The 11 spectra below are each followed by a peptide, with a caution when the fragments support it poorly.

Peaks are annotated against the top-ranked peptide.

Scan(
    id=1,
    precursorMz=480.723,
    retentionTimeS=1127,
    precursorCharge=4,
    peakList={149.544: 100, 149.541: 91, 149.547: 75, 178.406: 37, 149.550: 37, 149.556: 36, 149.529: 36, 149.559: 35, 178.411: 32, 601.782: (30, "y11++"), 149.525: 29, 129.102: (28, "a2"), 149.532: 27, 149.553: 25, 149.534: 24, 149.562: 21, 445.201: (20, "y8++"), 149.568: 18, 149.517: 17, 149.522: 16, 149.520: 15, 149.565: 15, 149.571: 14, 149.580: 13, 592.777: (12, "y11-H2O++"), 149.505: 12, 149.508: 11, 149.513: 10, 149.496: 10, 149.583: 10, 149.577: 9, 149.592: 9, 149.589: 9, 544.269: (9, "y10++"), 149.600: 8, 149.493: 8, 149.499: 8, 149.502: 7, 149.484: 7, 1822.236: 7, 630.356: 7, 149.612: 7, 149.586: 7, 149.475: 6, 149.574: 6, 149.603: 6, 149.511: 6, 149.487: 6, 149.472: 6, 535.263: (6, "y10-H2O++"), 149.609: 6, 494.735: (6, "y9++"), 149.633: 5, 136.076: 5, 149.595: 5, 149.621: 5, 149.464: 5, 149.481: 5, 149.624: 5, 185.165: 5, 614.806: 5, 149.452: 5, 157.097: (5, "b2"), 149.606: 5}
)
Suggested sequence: GVSGSCNIDVVCPEGDGRR (prob. 90%)

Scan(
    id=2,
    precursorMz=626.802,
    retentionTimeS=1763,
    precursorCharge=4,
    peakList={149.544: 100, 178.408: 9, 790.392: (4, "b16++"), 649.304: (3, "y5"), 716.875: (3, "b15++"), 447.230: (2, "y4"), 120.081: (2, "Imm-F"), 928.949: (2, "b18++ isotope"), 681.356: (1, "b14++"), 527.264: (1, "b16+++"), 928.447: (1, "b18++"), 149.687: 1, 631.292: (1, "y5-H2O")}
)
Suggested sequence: NFRPAGGAVLHSPGAM[+15.9949]FEW[+15.9949]GSQR (prob. 35%)

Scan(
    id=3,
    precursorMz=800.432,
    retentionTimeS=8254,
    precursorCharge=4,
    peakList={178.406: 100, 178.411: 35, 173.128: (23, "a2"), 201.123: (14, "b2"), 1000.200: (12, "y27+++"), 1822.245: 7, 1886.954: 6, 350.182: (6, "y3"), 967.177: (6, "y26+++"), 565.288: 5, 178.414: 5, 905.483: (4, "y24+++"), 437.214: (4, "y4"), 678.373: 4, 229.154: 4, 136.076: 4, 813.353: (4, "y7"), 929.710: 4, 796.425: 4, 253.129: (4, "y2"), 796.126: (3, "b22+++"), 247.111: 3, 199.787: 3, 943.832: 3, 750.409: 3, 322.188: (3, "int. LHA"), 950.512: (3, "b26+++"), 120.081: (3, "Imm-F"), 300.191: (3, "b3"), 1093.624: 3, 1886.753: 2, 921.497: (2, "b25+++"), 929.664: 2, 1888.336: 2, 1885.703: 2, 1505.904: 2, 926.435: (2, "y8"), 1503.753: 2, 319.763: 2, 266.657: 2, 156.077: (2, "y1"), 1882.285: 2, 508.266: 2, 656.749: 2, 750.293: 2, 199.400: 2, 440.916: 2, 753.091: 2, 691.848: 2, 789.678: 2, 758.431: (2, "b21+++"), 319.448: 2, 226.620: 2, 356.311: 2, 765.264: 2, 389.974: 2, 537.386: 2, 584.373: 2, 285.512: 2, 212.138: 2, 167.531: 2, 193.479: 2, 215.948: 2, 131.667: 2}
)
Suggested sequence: TVVANPLLHLSNLTHDILHAIINFDSPPH (prob. 90%)

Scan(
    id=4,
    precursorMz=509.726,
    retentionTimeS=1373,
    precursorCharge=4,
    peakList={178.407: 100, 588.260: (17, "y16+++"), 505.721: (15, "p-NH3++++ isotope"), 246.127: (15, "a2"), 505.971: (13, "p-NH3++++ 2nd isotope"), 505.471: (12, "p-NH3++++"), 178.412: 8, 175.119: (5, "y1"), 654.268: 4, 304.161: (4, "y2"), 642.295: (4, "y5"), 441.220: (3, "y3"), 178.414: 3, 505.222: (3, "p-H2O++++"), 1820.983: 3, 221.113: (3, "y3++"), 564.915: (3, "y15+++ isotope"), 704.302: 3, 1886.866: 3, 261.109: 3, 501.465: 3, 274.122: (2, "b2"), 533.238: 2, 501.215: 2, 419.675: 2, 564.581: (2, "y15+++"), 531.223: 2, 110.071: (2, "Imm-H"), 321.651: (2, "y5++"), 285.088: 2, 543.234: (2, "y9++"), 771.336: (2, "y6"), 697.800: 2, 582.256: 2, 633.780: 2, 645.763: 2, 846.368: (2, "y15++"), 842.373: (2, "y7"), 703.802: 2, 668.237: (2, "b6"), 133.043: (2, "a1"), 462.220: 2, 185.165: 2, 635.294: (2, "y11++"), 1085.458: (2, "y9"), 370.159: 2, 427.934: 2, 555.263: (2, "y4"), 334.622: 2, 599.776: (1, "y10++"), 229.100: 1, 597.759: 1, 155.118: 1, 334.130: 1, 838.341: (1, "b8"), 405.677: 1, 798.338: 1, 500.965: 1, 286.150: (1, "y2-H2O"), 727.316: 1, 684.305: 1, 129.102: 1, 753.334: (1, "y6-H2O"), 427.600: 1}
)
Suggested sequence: C[+57.0215]IAGEVVALNEAESNHER + a calcium ion in place of two protons (+37.947 Da) (site open) (prob. 90%)

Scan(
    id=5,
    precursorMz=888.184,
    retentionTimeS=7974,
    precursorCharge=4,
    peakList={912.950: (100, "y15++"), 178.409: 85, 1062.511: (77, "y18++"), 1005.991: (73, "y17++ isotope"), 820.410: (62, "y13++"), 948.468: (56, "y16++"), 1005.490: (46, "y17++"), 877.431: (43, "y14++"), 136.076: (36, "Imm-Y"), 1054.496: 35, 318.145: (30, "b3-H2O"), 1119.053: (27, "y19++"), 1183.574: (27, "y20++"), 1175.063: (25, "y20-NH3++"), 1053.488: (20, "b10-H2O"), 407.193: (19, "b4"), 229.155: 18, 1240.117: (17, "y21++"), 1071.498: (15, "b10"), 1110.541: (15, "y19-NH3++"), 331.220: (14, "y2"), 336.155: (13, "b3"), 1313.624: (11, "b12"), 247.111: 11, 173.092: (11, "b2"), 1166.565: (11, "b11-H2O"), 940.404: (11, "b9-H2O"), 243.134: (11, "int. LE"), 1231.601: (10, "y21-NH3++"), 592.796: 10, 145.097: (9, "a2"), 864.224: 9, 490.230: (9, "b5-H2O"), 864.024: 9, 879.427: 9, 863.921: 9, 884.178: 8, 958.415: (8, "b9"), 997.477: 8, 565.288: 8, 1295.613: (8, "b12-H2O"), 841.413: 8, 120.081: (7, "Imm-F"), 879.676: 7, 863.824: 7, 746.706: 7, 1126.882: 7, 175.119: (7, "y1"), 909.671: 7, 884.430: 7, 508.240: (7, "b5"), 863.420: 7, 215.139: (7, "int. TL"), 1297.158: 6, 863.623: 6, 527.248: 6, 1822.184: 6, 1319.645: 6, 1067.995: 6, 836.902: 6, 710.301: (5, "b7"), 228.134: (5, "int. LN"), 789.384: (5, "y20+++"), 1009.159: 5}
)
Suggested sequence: ATYATSDFTLLELNNAANPAFNLFW[+3.9949]AGWDRR (prob. 40%) / ATYATSDFTLLELNNAANPAFNLFWAGW[+3.9949]DRR (prob. 40%)

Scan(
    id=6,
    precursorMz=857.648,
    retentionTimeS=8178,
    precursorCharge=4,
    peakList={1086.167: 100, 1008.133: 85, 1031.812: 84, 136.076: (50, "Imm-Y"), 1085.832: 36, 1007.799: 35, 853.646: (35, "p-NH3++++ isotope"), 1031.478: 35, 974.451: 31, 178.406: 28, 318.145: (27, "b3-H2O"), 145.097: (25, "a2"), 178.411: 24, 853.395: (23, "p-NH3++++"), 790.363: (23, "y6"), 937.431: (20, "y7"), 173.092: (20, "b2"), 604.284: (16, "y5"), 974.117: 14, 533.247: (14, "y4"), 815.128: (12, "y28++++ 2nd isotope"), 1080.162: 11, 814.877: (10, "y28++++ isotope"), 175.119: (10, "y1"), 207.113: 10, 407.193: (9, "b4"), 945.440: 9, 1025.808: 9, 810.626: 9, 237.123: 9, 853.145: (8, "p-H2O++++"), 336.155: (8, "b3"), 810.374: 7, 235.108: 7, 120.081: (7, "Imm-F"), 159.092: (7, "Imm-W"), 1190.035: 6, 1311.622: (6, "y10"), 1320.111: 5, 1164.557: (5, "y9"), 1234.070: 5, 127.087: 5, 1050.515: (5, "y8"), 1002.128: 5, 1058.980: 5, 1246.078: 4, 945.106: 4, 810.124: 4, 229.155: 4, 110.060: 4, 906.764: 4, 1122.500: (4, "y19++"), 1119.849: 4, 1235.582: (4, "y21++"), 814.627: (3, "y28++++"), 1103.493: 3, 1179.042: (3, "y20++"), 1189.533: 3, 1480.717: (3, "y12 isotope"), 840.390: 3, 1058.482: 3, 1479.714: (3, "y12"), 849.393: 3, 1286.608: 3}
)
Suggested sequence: ATYATSDFTLLELNNAANPAFNLFWAGWDR plus a calcium ion in place of two protons (+37.947 Da), site not determined (prob. 90%)

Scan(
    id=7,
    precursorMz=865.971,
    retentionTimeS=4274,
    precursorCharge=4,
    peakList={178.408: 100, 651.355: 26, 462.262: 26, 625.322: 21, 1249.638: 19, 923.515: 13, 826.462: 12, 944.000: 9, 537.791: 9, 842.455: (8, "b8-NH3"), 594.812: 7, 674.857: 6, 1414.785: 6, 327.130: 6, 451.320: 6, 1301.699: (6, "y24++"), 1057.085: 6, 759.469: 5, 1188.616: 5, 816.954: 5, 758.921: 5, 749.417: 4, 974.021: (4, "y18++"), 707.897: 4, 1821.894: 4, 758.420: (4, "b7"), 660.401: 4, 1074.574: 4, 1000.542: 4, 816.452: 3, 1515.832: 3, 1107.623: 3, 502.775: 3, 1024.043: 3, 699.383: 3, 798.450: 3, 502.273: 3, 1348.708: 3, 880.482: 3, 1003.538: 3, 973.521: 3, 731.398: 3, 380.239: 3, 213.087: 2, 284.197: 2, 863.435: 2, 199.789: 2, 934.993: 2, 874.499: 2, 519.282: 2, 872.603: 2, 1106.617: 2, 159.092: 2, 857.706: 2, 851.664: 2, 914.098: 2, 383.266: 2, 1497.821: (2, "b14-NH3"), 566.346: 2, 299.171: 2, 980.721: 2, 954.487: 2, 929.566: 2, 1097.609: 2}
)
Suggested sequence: ITSLTQ[+0.9840]LTDNLTVLKIIDTAGLSEAVGLLMC[+57.0215]R (prob. 20%) / ITSLTQLTDN[+0.9840]LTVLKIIDTAGLSEAVGLLMC[+57.0215]R (prob. 15%) / ITSLTQLTDNLTVLKIIDTAGLSEAVGLLMC[+57.0215]R isolated at M+1 (prob. 10%)

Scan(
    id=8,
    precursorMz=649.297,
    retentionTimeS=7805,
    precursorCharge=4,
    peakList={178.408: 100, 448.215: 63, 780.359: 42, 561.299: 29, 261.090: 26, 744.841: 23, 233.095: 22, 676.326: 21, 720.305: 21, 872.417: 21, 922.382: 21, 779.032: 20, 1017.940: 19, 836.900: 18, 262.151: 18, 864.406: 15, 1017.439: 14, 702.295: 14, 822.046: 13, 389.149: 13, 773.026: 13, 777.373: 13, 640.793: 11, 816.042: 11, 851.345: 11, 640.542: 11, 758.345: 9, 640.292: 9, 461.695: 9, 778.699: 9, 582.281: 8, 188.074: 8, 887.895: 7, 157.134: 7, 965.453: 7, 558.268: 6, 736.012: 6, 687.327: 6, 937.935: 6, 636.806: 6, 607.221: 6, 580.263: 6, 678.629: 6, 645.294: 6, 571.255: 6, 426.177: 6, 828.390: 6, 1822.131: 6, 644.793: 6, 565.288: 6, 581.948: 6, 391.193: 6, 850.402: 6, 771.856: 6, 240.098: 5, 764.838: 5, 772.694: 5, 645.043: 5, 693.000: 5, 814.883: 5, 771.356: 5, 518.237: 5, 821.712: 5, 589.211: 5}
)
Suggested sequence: unidentified

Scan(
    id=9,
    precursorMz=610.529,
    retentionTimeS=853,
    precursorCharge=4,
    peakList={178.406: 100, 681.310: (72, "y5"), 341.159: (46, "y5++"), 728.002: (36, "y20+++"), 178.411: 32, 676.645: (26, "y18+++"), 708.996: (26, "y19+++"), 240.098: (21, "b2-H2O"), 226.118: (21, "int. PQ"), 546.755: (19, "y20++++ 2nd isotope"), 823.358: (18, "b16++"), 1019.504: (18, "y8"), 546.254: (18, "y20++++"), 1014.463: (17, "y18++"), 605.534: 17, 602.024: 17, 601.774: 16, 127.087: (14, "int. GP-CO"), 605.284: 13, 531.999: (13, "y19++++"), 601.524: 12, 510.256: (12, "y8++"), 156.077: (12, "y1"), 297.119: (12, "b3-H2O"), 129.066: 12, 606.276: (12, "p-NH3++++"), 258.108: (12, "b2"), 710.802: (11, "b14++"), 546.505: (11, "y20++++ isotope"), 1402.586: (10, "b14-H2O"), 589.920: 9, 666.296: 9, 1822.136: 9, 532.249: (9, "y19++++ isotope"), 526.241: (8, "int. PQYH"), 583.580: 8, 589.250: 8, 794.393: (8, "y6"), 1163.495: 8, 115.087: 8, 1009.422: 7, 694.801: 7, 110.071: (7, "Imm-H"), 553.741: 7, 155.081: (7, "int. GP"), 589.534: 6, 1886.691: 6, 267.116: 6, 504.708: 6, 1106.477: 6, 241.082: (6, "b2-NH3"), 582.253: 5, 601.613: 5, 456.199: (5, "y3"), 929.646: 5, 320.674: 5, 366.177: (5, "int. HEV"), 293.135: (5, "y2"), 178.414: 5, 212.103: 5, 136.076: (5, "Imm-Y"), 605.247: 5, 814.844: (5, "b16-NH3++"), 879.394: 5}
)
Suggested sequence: EQGPPEEGSGSHEVPQLPQYHH (prob. 90%)

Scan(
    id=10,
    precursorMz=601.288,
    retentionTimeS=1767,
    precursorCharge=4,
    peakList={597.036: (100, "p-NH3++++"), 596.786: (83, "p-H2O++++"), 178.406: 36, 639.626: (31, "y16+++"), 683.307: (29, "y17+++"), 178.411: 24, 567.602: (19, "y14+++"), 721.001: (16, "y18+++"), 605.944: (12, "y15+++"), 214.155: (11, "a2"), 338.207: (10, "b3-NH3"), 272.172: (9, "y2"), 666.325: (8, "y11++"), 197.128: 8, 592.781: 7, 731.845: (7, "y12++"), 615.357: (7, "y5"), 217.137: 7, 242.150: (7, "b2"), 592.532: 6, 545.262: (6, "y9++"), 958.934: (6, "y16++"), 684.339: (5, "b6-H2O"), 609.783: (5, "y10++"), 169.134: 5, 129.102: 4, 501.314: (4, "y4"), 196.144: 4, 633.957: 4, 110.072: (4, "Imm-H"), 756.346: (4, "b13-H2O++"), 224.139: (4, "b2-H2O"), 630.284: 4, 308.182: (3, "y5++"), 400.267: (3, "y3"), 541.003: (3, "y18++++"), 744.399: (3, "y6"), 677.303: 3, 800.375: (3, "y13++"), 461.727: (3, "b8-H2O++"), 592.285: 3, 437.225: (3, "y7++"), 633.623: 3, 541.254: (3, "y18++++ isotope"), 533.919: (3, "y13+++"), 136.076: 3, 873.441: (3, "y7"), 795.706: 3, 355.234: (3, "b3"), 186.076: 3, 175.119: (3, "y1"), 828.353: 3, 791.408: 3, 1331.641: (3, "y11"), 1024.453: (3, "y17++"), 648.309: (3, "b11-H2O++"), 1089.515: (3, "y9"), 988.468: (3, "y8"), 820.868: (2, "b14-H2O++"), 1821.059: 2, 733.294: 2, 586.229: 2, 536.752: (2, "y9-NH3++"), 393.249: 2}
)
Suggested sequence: QLLMTDTHMLETDEENTKPR (prob. 99%)

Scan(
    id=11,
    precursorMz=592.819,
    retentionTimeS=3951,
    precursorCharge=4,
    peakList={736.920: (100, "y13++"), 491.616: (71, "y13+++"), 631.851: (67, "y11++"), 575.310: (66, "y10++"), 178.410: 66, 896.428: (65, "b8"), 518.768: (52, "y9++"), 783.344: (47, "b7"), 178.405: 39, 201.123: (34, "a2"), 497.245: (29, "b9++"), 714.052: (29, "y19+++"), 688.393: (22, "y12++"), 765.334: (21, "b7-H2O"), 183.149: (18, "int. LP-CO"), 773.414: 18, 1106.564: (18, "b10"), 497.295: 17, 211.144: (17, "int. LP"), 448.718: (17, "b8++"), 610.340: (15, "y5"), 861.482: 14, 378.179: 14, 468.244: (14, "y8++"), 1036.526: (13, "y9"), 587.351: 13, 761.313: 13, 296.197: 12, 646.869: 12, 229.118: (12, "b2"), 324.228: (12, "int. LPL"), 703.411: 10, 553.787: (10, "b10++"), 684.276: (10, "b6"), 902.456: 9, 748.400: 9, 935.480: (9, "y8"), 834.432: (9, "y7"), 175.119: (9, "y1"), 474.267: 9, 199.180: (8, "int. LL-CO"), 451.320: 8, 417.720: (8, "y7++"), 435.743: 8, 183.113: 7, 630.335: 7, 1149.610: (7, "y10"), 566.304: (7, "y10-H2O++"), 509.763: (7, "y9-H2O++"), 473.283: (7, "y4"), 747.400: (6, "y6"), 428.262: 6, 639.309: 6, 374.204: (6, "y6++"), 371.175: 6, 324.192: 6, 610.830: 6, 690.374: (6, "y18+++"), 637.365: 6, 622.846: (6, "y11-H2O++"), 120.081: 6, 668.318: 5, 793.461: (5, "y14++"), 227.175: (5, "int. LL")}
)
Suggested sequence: DLAC[+57.0215]HSVLPLLLTTSHHNALR (prob. 99%)

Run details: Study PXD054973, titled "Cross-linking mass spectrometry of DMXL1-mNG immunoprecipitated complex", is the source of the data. Taxonomy: Homo sapiens. Conditions of this sample: strain: U2OS; material: cells; genotype: DMXL1-mNeonGreen tagged; extract: anti-mNeonGreen immunoprecipitate, DSSO cross-linked peptides. Peptides were produced with trypsin as the protease. The instrument in this experiment was Orbitrap Fusion Lumos; ions were fragmented by HCD.